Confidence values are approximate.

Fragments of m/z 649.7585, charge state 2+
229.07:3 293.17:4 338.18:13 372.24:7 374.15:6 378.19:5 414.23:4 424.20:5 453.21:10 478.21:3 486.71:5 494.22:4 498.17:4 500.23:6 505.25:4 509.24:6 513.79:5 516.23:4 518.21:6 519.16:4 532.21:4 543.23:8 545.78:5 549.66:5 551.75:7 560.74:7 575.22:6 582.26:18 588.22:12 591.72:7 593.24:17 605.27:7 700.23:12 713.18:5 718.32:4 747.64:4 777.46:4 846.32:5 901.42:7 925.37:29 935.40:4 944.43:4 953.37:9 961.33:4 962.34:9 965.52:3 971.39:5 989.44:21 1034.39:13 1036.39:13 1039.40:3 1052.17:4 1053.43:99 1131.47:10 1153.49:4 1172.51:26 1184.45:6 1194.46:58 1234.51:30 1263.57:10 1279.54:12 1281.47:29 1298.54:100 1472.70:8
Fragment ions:
ion	m/z
y2 +YR	338.18
y3 +D	453.21
y4 +E	582.26
y7 +D[-18.0106]M[+15.9949]V	925.37
y8 +Q	1053.43
b3 +NMQ	374.15
b7	846.32
b8 +D	961.33
y8-CH4SO	989.44
y8-NH3	1036.39
y8-H2O++	518.21
b2-NH3	229.07
Sequence: NMQD[-18.0106]M[+15.9949]VEDYR (probable)
PTMs: dehydration on D4 and oxidation on M5
Calculated mass: 1297.5067 Da
Mass error: -3.3 ppm
Backbone bonds with an ion: 5 of 9
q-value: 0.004
Protein match: Keratin, type II cytoskeletal 1 (KRT1, P04264)
Organism: Homo sapiens
Stretches of unproven order: N1-M2, D4-V6, Y9-R10

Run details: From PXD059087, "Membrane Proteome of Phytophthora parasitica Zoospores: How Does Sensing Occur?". The sample comes from Phytophthora nicotianae. Conditions of this sample: material: zoospore cell body membrane fraction; time: zoospore stage; medium: V8 liquid medium, then 2% water agar for 7 days, zoospores released in water; extract: membrane-enriched (Mem-PER), SDS-PAGE gel band in-gel tryptic digest. The protease here was trypsin. Measured on timsTOF Pro.